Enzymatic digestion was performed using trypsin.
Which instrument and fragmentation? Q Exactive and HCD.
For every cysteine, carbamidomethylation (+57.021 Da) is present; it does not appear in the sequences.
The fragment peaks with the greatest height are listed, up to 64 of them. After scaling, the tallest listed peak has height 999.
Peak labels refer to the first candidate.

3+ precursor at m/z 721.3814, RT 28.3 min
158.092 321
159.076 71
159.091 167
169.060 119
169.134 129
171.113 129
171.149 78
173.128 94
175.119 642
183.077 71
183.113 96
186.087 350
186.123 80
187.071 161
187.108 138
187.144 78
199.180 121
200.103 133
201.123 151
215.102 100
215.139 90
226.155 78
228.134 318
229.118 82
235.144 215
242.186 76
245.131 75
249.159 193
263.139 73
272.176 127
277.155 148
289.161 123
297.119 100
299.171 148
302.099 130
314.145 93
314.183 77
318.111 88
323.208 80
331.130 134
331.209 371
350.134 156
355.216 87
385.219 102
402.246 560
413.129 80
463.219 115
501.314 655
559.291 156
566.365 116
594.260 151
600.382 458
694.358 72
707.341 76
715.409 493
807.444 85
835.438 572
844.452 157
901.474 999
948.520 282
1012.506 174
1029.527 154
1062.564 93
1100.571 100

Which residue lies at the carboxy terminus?
Arginine [R].

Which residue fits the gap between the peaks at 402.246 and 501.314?
The spacing comes out at 99.068. That corresponds to valine (V), residue mass 99.068.

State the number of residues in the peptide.
It has 20 residues.

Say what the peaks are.
901.47 (y9), 501.31 (y5), 175.12 (y1), 835.44 (b7), 402.25 (y4), 715.41 (y7), 600.38 (y6), 331.21 (y3), 186.09 (internal-NA), 158.09 (y1-NH3), 228.13 (internal-IN), 948.52 (b8), 249.16 (internal-YL-CO), 1012.51 (y10-NH3), 187.07 (internal-GE), 844.45 (y8), 350.13 (internal-GEY), 559.29 (b5), 1029.53 (y10), 277.16 (internal-YL), 299.17 (internal-INA), 187.11 (internal-DV-CO), 200.10 (internal-AQ), 302.10 (internal-GED), 171.11 (internal-VA), 169.06 (internal-GE-H2O), 463.22 (internal-GEYL), 385.22 (y4-NH3), 1100.57 (y11), 215.10 (internal-DV), 314.15 (internal-NAQ), 1062.56 (b9), 318.11 (internal-MGE), 355.22 (b3-H2O), 807.44 (a7), 314.18 (y3-NH3), 242.19 (b2), 245.13 (internal-LM), 159.08 (internal-GE-CO)

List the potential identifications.
KLMGEYLINAQGEDVVAGVR, probable, 90%

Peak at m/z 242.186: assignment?
m/z 242.186 corresponds to b2, i.e. the first 2 residues (KL), charge 1+.

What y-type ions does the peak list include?
y1, y3, y4, y5, y6, y7, y8, y9, y10 and y11.

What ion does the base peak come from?
m/z 901.474: y9, the last 9 residues (GEDVVAGVR), charge 1+.

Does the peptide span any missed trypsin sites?
missed=1; after K1.